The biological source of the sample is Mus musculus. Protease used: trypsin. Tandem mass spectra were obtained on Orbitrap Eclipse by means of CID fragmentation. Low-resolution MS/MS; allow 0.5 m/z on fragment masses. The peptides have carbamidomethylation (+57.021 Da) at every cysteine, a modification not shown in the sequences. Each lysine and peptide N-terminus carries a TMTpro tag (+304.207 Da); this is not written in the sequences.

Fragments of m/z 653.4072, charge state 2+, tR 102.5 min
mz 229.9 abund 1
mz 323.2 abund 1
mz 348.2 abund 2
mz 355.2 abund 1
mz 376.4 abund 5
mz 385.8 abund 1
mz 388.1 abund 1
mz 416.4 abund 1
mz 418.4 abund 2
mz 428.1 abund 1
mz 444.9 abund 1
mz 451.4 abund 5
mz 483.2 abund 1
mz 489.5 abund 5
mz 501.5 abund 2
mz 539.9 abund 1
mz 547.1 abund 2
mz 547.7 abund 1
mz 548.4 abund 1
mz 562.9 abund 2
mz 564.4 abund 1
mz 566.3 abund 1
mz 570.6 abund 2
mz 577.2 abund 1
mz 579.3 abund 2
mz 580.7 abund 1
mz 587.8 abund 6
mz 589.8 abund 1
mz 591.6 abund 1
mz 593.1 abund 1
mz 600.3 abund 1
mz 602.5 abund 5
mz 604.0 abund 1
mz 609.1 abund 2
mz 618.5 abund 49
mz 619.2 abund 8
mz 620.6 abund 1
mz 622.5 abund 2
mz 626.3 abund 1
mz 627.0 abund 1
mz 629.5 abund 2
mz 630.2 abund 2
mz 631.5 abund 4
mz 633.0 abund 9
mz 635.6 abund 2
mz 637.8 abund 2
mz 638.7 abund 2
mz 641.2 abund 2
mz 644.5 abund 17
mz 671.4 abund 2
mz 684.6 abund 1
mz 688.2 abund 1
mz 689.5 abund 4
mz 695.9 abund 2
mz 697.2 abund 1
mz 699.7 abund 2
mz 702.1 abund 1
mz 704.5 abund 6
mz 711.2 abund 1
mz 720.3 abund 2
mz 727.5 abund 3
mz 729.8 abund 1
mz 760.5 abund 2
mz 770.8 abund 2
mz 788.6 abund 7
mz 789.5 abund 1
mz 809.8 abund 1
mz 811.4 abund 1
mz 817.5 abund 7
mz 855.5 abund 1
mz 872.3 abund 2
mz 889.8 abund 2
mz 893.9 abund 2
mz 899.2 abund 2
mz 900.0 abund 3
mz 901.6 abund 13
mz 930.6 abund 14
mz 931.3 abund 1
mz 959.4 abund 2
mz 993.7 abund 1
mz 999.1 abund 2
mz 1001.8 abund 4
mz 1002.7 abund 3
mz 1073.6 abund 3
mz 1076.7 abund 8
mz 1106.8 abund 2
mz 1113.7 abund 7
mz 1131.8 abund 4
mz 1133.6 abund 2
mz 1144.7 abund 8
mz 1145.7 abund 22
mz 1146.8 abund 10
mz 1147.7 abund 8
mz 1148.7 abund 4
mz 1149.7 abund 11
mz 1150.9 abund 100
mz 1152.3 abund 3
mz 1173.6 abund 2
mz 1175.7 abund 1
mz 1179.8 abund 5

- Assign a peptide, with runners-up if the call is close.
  {"ALLSVLTER": "confident, 99%"}

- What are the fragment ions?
  parent-18^2+ 644.5, y(8) 930.6, b(6) 901.6, b(8)-18 1113.7, b(5) 788.6, y(7) 817.5, y(6) 704.5, b(3) 602.5, b(1) 376.4, b(2) 489.5, b(4) 689.5, b(8) 1131.8, b(7) 1002.7, b(5) M+1 789.5